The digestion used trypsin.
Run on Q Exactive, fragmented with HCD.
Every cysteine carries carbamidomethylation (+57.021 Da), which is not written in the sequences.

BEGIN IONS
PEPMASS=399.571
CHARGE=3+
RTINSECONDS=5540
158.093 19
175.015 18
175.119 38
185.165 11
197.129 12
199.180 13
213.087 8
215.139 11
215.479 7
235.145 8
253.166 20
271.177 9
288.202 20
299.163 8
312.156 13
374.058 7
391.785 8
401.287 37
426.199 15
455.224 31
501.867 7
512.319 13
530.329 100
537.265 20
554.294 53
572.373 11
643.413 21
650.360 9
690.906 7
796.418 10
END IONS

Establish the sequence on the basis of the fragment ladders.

The precursor m/z of 399.571 at charge 3+ translates to a neutral mass of 1195.691 Da.

The y ions, taken from the C-terminus, build up from water plus a proton (19.018):
y1 175.119: +156.101 = R
y2 288.202: +113.083 = L/I
y3 401.287: +113.085 = L/I
y4 530.329: +129.042 = E
y5 643.413: +113.084 = L/I
Mass difference, last y ion to MH+: 553.29 = an unassigned stretch

b ions: N-terminus first, starting mass one proton (1.007):
b? 455.224: +454.217 = an unassigned stretch
b? 554.294: +99.070 = V
b? 796.418: +242.124 = possibly E + L/I, or K + N (order not shown)
Last b ion to MH+ minus water: 382.27 = an unassigned stretch

Reading, N- to C-terminus: [gap 454.217]VLELLR (unresolved stretches are given as masses). Any L could be I.

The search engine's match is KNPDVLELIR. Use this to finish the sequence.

KNPD accounts for the 454.217 gap (calc. 454.218).
Its calculated mass is 1195.692 Da, and the precursor gives 1195.691.

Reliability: 99%
Peak labels: 158.093 [y1-NH3] | 175.119 [y1] | 213.087 [int(PD)] | 271.177 [y2-NH3] | 288.202 [y2] | 312.156 [int(PDV)] | 401.287 [y3] | 426.199 [int(NPDV)] | 455.224 [b4] | 512.319 [y4-H2O] | 530.329 [y4] | 537.265 [b5-NH3] | 554.294 [b5] | 643.413 [y5] | 796.418 [b7]